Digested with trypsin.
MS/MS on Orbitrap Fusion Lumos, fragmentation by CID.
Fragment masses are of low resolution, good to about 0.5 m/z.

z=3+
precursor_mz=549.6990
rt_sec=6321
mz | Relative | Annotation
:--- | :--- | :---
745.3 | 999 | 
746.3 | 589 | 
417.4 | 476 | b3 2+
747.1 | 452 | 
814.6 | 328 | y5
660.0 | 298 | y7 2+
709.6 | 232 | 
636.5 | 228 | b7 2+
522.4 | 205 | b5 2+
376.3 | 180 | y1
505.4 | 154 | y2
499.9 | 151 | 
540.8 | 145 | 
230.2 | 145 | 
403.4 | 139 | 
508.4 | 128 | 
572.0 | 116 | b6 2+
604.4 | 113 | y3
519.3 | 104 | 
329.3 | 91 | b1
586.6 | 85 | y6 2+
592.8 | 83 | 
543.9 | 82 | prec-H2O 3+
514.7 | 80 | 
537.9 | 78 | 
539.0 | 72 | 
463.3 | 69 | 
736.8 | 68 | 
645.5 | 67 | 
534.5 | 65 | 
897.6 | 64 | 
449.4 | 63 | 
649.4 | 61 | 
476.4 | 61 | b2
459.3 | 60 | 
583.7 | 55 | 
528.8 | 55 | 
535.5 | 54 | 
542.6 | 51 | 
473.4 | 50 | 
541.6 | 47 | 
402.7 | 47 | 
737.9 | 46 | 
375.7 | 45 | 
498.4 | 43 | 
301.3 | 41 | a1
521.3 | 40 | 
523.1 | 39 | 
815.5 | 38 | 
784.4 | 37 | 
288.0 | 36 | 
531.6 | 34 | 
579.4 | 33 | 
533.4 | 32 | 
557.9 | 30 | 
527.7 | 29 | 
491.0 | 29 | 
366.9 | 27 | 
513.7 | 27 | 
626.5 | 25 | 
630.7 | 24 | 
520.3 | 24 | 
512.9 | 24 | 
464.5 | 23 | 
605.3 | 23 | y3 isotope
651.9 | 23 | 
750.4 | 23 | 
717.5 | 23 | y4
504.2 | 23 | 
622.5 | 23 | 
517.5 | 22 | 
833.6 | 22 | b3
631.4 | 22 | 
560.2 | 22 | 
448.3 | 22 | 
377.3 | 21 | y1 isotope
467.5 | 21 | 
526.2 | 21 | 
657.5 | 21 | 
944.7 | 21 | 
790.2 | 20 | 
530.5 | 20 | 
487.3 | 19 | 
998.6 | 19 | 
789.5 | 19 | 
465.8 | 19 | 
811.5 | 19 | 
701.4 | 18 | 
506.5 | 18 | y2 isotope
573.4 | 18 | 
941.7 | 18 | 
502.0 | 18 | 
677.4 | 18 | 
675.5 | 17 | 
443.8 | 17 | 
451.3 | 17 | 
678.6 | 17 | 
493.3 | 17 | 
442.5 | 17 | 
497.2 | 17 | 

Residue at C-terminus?
K, that is, lysine.

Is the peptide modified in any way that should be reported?
Yes - a TMT 6/10/11-plex tag on the N-terminus, a TMT 6/10/11-plex tag on K3 and a TMT 6/10/11-plex tag on K8.

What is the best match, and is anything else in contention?
1) (+229.16)-VFK(+229.16)PIVEK(+229.16): almost certain, 99%

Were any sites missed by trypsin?
Missed sites: 0.